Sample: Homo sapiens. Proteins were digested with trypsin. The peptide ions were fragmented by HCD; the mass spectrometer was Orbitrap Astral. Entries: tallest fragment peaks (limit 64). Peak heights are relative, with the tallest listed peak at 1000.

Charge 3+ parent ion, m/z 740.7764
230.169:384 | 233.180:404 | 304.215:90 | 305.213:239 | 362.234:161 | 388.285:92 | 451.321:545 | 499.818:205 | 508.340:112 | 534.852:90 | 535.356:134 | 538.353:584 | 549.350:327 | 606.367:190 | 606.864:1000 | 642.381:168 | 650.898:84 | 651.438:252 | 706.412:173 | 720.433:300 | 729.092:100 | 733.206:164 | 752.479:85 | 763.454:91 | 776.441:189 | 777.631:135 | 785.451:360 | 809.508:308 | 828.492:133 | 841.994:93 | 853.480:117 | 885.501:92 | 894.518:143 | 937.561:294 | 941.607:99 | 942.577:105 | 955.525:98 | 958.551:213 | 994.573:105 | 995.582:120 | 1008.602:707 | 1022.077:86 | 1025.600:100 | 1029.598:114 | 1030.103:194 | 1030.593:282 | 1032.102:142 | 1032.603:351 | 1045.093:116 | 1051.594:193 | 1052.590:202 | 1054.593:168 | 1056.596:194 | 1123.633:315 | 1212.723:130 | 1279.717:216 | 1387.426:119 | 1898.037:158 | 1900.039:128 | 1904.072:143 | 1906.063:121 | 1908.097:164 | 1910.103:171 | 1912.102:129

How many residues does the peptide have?
A total of 13 residues.

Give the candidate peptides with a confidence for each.
(+304.21)-GFK(+304.21)GVDAQGTLSK(+304.21) (99%)

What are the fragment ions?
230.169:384 [none] | 233.180:404 [none] | 304.215:90 [none] | 305.213:239 [tag ion] | 362.234:161 [b1] | 388.285:92 [none] | 451.321:545 [y1] | 499.818:205 [b4 2+] | 508.340:112 [none] | 534.852:90 [none] | 535.356:134 [none] | 538.353:584 [y2] | 549.350:327 [b5 2+] | 606.367:190 [none] | 606.864:1000 [b6 2+] | 642.381:168 [b7 2+] | 650.898:84 [none] | 651.438:252 [y3] | 706.412:173 [b8 2+] | 720.433:300 [none] | 729.092:100 [none] | 733.206:164 [none] | 752.479:85 [y4] | 763.454:91 [none] | 776.441:189 [b10-H2O 2+] | 777.631:135 [none] | 785.451:360 [b10 2+] | 809.508:308 [y5] | 828.492:133 [none] | 841.994:93 [b11 2+] | 853.480:117 [none] | 885.501:92 [b12 2+] | 894.518:143 [none] | 937.561:294 [y6] | 941.607:99 [b3] | 942.577:105 [none] | 955.525:98 [none] | 958.551:213 [none] | 994.573:105 [none] | 995.582:120 [none] | 1008.602:707 [y7] | 1022.077:86 [none] | 1025.600:100 [none] | 1029.598:114 [none] | 1030.103:194 [none] | 1030.593:282 [none] | 1032.102:142 [none] | 1032.603:351 [none] | 1045.093:116 [none] | 1051.594:193 [none] | 1052.590:202 [none] | 1054.593:168 [none] | 1056.596:194 [none] | 1123.633:315 [y8] | 1212.723:130 [b6] | 1279.717:216 [y10] | 1387.426:119 [none] | 1898.037:158 [none] | 1900.039:128 [none] | 1904.072:143 [none] | 1906.063:121 [none] | 1908.097:164 [none] | 1910.103:171 [none] | 1912.102:129 [none]

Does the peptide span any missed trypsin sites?
1 (after K3).

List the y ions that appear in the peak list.
y1, y2, y3, y4, y5, y6, y7, y8 and y10.